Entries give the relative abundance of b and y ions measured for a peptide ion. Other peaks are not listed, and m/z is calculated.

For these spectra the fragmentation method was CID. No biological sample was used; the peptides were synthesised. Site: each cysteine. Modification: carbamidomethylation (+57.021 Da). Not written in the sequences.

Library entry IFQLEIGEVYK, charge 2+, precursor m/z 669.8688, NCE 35
261.160	14	b2
310.176	13	y2
389.218	38	b3
409.245	16	y3
419.221	1	y7++
502.302	22	b4
538.287	35	y4
539.793	45	y9++
595.309	100	y5
613.327	19	y10++
631.345	39	b5
708.393	54	y6
744.429	57	b6
801.451	26	b7
837.435	72	y7
930.493	16	b8
950.519	80	y8
1029.562	27	b9
1078.578	60	y9
1192.625	27	b10
1225.646	4	y10

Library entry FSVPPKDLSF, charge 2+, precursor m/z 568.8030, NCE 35
166.086	5	y1
235.108	5	b2
253.118	7	y2
305.166	1	y5++
334.176	6	b3
353.692	1	y6++
366.202	1	y3
386.205	3	b7++
402.219	30	y7++
431.229	2	b4
442.747	1	b8++
451.753	22	y8++
481.229	1	y4
486.263	23	b9++
495.269	8	y9++
528.282	1	b5
609.324	1	y5
656.377	1	b6
706.377	6	y6
771.404	1	b7
803.430	100	y7
884.488	9	b8
902.498	5	y8
971.520	20	b9
989.530	1	y9

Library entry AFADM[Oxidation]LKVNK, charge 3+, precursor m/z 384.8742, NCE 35
131.081	1	y2++
147.113	1	y1
219.113	10	b2
261.156	1	y2
290.150	1	b3
301.205	1	y5++
360.224	1	y3
374.723	1	y6++
397.199	1	b7++
405.177	1	b4
432.236	4	y7++
446.733	1	b8++
467.755	100	y8++
488.319	1	y4
503.755	1	b9++
541.289	6	y9++
552.212	1	b5
601.403	1	y5
665.296	1	b6
748.439	1	y6
793.391	1	b7
863.466	1	y7
892.460	1	b8

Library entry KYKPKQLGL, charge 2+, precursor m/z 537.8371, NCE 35
189.123	3	y2
259.160	1	b4++
279.684	1	y5++
292.166	35	b2
302.207	5	y3
323.208	1	b5++
328.211	1	y6++
387.237	2	b6++
392.258	4	y7++
420.261	26	b3
430.266	7	y4
443.779	41	b7++
472.290	21	b8++
473.790	18	y8++
517.313	2	b4
558.361	3	y5
645.408	9	b5
655.414	100	y6
773.467	9	b6
783.509	36	y7
886.551	3	b7
943.572	1	b8
946.572	46	y8

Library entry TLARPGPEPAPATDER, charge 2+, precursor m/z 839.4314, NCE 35
286.176	2	b3
304.162	43	y2
419.188	3	y3
428.712	2	y8++
442.277	14	b4
460.253	1	b9++
493.233	1	y9++
520.236	3	y4
539.330	4	b5
541.759	3	y10++
544.298	2	b11++
570.270	1	y11++
579.817	1	b12++
591.273	3	y5
596.352	10	b6
618.796	9	y12++
630.341	2	b13++
688.326	16	y6
693.404	5	b7
696.847	6	y13++
732.365	4	y14++
752.376	4	b15++
759.363	3	y7
822.447	70	b8
856.416	52	y8
919.500	1	b9
990.537	11	b10
1082.511	5	y10
1087.589	1	b11
1139.533	3	y11
1158.627	2	b12
1236.585	34	y12
1259.674	6	b13
1374.701	100	b14
1392.687	4	y13
1503.744	18	b15

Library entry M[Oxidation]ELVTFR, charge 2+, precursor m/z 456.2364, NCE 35
175.119	3	y1
277.085	35	b2
318.197	1	y5++
322.187	13	y2
390.169	70	b3
423.235	72	y3
489.238	20	b4
522.303	100	y4
590.285	3	b5
635.388	81	y5
737.354	1	b6
764.430	6	y6

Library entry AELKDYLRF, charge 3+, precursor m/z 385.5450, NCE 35
166.086	2	y1
201.087	15	b2
218.139	1	y3++
279.150	1	b5++
299.671	1	y4++
314.171	1	b3
322.187	3	y2
357.184	2	y5++
360.682	2	b6++
417.224	1	b7++
421.232	4	y6++
435.271	7	y3
442.266	1	b4
477.774	100	y7++
495.274	3	b8++
542.295	14	y8++
557.293	1	b5
598.335	1	y4
713.362	3	y5
720.356	1	b6
841.457	1	y6

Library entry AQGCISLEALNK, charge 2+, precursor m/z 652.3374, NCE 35
200.103	12	b2
257.124	4	b3
261.156	16	y2
344.205	1	y6++
374.240	13	y3
417.155	11	b4
444.263	1	y8++
445.277	31	y4
524.279	1	y9++
530.239	18	b5
552.790	4	y10++
574.320	25	y5
617.271	14	b6
687.404	17	y6
730.355	8	b7
774.436	77	y7
859.398	12	b8
887.520	35	y8
930.435	9	b9
1043.519	17	b10
1047.550	14	y9
1104.572	100	y10
1157.562	7	b11

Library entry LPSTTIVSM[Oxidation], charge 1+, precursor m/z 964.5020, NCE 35
298.176	5	b3
352.154	6	y3
399.224	3	b4
465.238	9	y4
500.271	41	b5
566.285	7	y5
613.356	83	b6
667.333	15	y6
712.424	100	b7
754.365	10	y7
799.456	35	b8
851.418	28	y8

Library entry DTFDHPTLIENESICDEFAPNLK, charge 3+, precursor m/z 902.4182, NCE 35
260.197	1	y2
345.203	1	y6++
357.148	2	b6++
374.240	1	y3
407.672	1	b7++
409.724	1	y7++
464.214	1	b8++
467.237	1	y8++
471.293	46	y4
542.330	15	y5
547.253	4	y9++
585.277	3	b10++
603.795	3	y10++
616.236	1	b5
642.299	3	b11++
647.311	4	y11++
689.398	13	y6
706.820	3	b12++
713.289	2	b6
750.336	4	b13++
806.878	6	b14++
814.337	3	b7
818.441	4	y7
833.375	4	y14++
886.893	9	b15++
889.917	2	y15++
927.421	2	b8
933.468	8	y8
944.407	3	b16++
946.459	1	y16++
1008.928	9	b17++
1040.505	4	b9
1045.509	4	y18++
1082.462	33	b18++
1093.498	18	y9
1114.039	1	y19++
1117.981	100	b19++
1166.507	3	b20++
1169.547	3	b10
1171.552	1	y20++
1206.582	5	y10
1223.529	2	b21++
1245.086	1	y21++
1280.071	20	b22++
1283.590	1	b11
1293.614	5	y11
1295.610	1	y22++
1412.633	2	b12
1422.657	1	y12
1499.665	2	b13
1612.749	1	b14
1665.742	1	y14